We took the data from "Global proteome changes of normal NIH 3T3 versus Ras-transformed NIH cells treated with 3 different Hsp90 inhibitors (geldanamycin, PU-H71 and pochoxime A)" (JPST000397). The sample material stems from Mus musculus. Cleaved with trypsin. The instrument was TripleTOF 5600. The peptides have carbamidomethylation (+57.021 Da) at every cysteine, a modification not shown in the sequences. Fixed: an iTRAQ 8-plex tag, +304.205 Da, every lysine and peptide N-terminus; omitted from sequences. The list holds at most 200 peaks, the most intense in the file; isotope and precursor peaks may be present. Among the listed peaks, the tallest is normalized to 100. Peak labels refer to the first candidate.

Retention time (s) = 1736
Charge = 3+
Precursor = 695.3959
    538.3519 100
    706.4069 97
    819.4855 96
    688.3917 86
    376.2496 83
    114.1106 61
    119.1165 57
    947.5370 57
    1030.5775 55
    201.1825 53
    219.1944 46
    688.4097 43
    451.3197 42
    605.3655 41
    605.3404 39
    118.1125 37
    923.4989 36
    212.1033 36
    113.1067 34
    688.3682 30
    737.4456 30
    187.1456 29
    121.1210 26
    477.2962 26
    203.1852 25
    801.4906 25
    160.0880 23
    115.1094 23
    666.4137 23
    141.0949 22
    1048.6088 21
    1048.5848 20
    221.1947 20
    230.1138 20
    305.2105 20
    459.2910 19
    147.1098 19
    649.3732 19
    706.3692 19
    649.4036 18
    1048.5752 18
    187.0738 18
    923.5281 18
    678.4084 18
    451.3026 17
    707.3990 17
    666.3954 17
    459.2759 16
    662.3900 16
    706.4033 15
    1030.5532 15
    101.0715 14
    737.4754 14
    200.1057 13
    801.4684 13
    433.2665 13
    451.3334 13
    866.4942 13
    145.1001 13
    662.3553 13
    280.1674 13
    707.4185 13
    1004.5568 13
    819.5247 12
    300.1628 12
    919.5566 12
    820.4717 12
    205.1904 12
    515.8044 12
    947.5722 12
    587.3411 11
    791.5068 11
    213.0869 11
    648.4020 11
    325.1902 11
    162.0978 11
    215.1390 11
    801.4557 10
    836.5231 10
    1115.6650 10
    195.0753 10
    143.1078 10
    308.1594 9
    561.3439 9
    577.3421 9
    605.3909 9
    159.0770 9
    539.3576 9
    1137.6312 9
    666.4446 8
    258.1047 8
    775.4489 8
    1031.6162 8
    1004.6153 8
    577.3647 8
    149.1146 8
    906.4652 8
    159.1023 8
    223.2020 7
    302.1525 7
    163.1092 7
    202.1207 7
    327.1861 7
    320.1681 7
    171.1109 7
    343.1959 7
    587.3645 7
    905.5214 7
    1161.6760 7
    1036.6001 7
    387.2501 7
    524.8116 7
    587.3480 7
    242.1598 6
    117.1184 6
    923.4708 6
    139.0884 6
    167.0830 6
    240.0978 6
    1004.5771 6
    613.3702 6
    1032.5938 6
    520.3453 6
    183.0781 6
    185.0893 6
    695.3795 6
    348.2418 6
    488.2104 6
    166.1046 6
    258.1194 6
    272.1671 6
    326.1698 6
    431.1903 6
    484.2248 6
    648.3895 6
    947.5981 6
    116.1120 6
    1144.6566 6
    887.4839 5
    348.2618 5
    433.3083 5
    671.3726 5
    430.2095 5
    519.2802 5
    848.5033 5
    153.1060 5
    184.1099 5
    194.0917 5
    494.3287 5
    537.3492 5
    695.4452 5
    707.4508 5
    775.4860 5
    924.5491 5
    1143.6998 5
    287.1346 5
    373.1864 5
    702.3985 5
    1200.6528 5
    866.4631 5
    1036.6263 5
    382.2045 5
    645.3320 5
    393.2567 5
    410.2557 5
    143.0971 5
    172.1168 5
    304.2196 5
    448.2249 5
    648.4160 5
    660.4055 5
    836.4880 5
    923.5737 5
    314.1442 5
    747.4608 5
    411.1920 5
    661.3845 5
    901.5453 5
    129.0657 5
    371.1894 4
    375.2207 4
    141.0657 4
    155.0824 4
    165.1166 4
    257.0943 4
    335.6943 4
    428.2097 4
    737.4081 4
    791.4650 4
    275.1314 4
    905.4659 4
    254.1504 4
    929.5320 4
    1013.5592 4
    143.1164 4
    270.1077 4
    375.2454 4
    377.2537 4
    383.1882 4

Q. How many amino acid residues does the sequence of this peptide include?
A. Peptide length = 14 residues.

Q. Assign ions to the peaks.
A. imm(Q) 101.0715, reporter 113.1067, reporter 114.1106, reporter 115.1094, reporter 116.1120, reporter 117.1184, reporter 118.1125, reporter 119.1165, reporter 121.1210, int AQS 287.1346, tag ion 305.2105, y3-NH3++ 325.1902, int QTL 343.1959, int LGEA 371.1894, b1 376.2496, b1 iso1 377.2537, y1-H2O 433.3083, y1 451.3197, b2-H2O 459.2910, b2 477.2962, y2-H2O 520.3453, y2 538.3519, y2 iso1 539.3576, a3 577.3647, b3-H2O 587.3411, b3 605.3655, y3-H2O 648.4020, y3-NH3 649.3732, y3 666.4137, a4 678.4084, b4-H2O 688.3917, b4 706.4033, y4 737.4456, b5-H2O 801.4684, b5 819.4855, y5 866.4942, y6-NH3 906.4652, a6 919.5566, y6 923.4989, b6-H2O 929.5320, b6 947.5370, b7-H2O 1030.5775, y7 1036.6001, b7 1048.5848, y8 1137.6312, b8-NH3 1144.6566, b8 1161.6760

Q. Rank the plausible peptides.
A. ATQTLQTLGEAQSK
Estimated probability: 99%